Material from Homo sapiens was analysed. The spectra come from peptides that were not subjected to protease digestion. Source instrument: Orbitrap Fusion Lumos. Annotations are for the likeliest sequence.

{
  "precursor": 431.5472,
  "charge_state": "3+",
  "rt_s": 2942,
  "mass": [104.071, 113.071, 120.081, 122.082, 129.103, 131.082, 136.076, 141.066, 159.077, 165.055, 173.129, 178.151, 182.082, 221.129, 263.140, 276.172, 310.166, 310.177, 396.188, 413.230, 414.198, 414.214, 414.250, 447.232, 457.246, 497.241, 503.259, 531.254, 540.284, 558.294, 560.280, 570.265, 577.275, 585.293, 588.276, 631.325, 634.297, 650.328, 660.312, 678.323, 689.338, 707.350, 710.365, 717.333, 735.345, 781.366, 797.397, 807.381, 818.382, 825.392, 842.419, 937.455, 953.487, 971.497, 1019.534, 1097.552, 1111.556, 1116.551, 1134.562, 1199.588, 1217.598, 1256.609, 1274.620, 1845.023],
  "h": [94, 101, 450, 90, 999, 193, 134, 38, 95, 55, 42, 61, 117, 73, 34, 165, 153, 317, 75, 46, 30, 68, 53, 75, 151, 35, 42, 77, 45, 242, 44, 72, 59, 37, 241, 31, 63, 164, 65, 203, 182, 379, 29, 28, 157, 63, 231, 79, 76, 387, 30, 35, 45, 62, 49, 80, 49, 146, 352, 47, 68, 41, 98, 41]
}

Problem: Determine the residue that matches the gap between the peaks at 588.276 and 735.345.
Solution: Here the gap is 147.069, a match for phenylalanine (F) with its residue mass of 147.068.

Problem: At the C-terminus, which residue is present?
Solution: Y, tyrosine.

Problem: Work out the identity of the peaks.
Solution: immonium F 120.081; a2 131.082; immonium Y 136.076; b2-H2O 141.066; b2 159.077; y1 182.082; y2 310.177; y3 457.246; a5 503.259; b5 531.254; y4-H2O 540.284; y4 558.294; a6 560.280; b6-H2O 570.265; b6 588.276; a7 707.350; b7-H2O 717.333; b7 735.345; b8-H2O 818.382; y8 1019.534; b10 1111.556; y9-H2O 1116.551; y9 1134.562; y10-H2O 1217.598

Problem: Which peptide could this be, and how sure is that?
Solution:
1. GTDRTGFTFKY (secure)

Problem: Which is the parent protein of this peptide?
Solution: DNA replication licensing factor MCM5 (MCM5, P33992), residues 45 to 55.